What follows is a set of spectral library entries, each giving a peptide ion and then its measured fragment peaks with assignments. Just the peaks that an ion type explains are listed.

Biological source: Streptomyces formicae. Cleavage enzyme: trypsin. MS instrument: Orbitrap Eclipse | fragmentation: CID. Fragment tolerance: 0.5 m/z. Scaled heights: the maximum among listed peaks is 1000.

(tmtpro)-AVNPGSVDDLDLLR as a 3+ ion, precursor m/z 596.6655
589.4 | 1000 [b_3]
859.5 | 987 [y_7]
456.2 | 879 [b_7-H2O++]
807.4 | 458 [b_13++]
516.3 | 429 [y_4]
860.4 | 375 [y_7 isotope]
744.4 | 356 [y_6]
415.7 | 346 [b_6++]
401.2 | 260 [y_3]
590.3 | 251 [b_3 isotope]
750.9 | 237 [b_12++]
629.4 | 224 [y_5]
958.5 | 222 [y_8]
288.2 | 202 [y_2]
812.5 | 190 [b_6-H2O]
636.8 | 187 [b_10++]
580.2 | 155 [b_9++]
475.3 | 152 [b_2]
1045.6 | 145 [y_9]
523.2 | 145 [y_9++ or b_8++]
479.8 | 137 [y_8++]
517.3 | 99 [y_4 isotope]
959.4 | 91 [y_8 isotope]
743.4 | 89 [b_5]
175.0 | 88 [y_1]
830.4 | 86 [b_6]
694.4 | 83 [b_11++]
513.8 | 83 [b_8-H2O++]
376.2 | 74 [b_1]
741.9 | 72 [b_12-H2O++]
465.2 | 70 [b_7++]
343.7 | 63 [b_4++]
Chance of being right: 99%

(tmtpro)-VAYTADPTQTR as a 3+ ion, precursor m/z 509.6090
602.3 | 1000 [y_5]
396.7 | 940 [b_5-H2O++]
301.8 | 885 [y_5++]
717.4 | 694 [y_6]
370.2 | 568 [b_4++]
405.8 | 447 [b_5++]
454.3 | 434 [b_6-H2O++]
463.2 | 425 [b_6++]
638.4 | 362 [b_3]
925.6 | 253 [b_6]
359.2 | 252 [y_6++]
603.3 | 229 [y_5 isotope]
503.7 | 177 [prec-H2O+++]
475.4 | 158 [b_2]
788.4 | 154 [y_7]
739.5 | 151 [b_4]
718.3 | 150 [y_6 isotope]
394.7 | 124 [y_7++]
699.4 | 121 [y_6-H2O]
404.2 | 121 [y_3]
445.2 | 104 [y_8++]
584.3 | 102 [y_5-H2O]
292.6 | 98 [y_5-H2O++]
639.4 | 93 [b_3 isotope]
810.4 | 92 [b_5]
907.5 | 82 [b_6-H2O]
505.3 | 77 [y_4]
926.5 | 76 [b_6 isotope]
276.1 | 66 [y_2]
457.3 | 58 [b_2-H2O]
677.0 | 46 [b_10++]
487.4 | 44 [y_4-H2O]
Chance of being right: 99%

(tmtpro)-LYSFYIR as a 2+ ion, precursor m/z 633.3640
598.4 | 1000 [y_4]
978.5 | 514 [b_5]
848.5 | 395 [y_6]
1091.6 | 368 [b_6]
624.4 | 341 [prec-H2O++]
815.5 | 313 [b_4]
451.3 | 272 [y_3]
418.3 | 259 [b_1]
581.4 | 111 [b_2]
452.3 | 102 [y_3 isotope]
668.4 | 93 [b_3]
685.4 | 87 [y_5]
1092.6 | 83 [b_6 isotope]
390.3 | 82 [a_1]
434.2 | 70 [y_3-NH3]
849.5 | 68 [y_6 isotope]
797.5 | 50 [b_4-H2O]
979.4 | 48 [b_5 isotope]
Chance of being right: 99%

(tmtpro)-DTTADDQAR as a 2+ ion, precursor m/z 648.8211
639.8 | 1000 [prec-H2O++]
808.4 | 428 [b_5]
489.2 | 421 [y_4]
923.4 | 401 [b_6]
374.2 | 345 [y_3]
877.4 | 251 [y_8]
420.2 | 227 [b_1]
604.3 | 123 [y_5]
1122.5 | 83 [b_8]
924.4 | 66 [b_6 isotope]
521.3 | 59 [b_2]
1051.5 | 50 [b_7]
Chance of being right: 99%

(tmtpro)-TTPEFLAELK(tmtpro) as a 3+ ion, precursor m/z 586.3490
451.3 | 1000 [y_1]
653.9 | 833 [b_9++]
597.3 | 709 [b_8++]
532.8 | 569 [b_7++]
497.2 | 349 [b_6++]
564.4 | 325 [y_2]
693.5 | 153 [y_3]
452.3 | 137 [y_1 isotope]
440.8 | 95 [b_5++]
568.3 | 90 [y_7-H2O++]
880.5 | 82 [b_5]
993.5 | 74 [b_6]
565.4 | 70 [y_2 isotope]
764.5 | 53 [y_4]
694.4 | 33 [y_3 isotope]
577.3 | 30 [y_7++]
994.6 | 28 [b_6 isotope]
512.8 | 28 [y_6++]
881.4 | 24 [b_5 isotope]
382.7 | 23 [y_4++]
675.4 | 23 [y_3-H2O]
546.4 | 21 [y_2-H2O]
765.5 | 15 [y_4 isotope]
1193.6 | 14 [b_8]
Chance of being right: 99%

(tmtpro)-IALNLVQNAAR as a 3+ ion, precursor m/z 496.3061
464.8 | 1000 [b_6++]
415.3 | 841 [b_5++]
559.3 | 806 [y_5]
658.3 | 319 [y_6]
716.5 | 268 [b_4]
431.2 | 238 [y_4]
621.3 | 162 [b_9++]
560.3 | 162 [y_5 isotope]
829.5 | 155 [b_5]
329.7 | 92 [y_6++]
443.2 | 91 [y_8++]
830.6 | 77 [b_5 isotope]
602.5 | 73 [b_3]
280.2 | 70 [y_5++]
489.3 | 69 [b_2]
246.1 | 65 [y_2]
717.4 | 56 [b_4 isotope]
386.2 | 54 [y_7++]
656.9 | 52 [b_10++]
928.6 | 43 [b_6]
659.4 | 38 [y_6 isotope]
585.8 | 38 [b_8++]
228.1 | 33 [y_2-H2O]
317.2 | 33 [y_3]
Chance of being right: 99%